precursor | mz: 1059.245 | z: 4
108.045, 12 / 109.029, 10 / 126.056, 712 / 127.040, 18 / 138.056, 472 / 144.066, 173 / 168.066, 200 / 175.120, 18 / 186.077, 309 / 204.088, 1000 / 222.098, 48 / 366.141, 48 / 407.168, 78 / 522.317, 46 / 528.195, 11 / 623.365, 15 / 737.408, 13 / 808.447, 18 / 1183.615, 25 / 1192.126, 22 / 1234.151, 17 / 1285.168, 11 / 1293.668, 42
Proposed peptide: LGLSFNSISAVDNGSLANTPHLR, glycosylated (about 1851 Da of glycan, composition uncertain) - strong
Measured neutral mass: 4232.951 Da
Annotation:
- HexNAc fragment, 138.056
- HexNAc fragment, 144.066
- HexNAc-2H2O, 168.066
- y1, 175.120
- HexNAc-H2O, 186.077
- HexNAc, 204.088
- HexHexNAc, 366.141
- y4, 522.317
- Hex2HexNAc, 528.195
- y5, 623.365
- y6, 737.408
- y7, 808.447
- Y0(2+), 1192.126
- Y1(2+), 1293.668

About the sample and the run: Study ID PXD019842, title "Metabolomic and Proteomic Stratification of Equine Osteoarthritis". The sample derives from Equus caballus. The sample: material: synovial fluid; extract: ProteoMiner depleted. The peptides result from digestion with trypsin. Data acquired on Q Exactive.